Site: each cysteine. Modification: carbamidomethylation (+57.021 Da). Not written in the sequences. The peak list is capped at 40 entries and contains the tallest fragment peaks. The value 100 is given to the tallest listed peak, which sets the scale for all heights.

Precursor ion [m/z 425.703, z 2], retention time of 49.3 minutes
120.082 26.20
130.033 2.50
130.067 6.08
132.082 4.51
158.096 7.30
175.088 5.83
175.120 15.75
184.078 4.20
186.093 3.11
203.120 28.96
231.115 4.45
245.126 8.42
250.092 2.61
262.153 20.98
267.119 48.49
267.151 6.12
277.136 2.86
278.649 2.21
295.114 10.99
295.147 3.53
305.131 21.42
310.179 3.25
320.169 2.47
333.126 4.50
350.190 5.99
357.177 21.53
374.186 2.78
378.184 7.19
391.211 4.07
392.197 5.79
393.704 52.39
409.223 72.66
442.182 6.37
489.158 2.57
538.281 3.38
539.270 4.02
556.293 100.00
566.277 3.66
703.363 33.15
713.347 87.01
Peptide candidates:
#1 M[Oxidation]FFFSR - confident, 99%
Monoisotopic mass: 849.3843 Da
Share of listed intensity explained: 67%
Cleavages seen: 5 of 5
From protein: rRNA methyltransferase 3, mitochondrial (MRM3, Q9HC36)
Labelled peaks: [(120.08, "imm F"), (158.10, "y1-NH3"), (175.12, "y1"), (231.12, "b2-CH4SO"), (245.13, "y2-NH3"), (262.15, "y2"), (267.12, "a2"), (267.15, "int FF-CO"), (278.65, "y4^2+"), (295.11, "b2"), (295.15, "int FF"), (378.18, "b3-CH4SO"), (391.21, "y3-H2O"), (392.20, "y3-NH3"), (393.70, "precursor-CH4SO^2+"), (409.22, "y3"), (442.18, "b3"), (538.28, "y4-H2O"), (539.27, "y4-NH3"), (556.29, "y4"), (703.36, "y5")]

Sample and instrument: Sample from Homo sapiens. Proteolytic enzyme: trypsin. Dissociation method: HCD.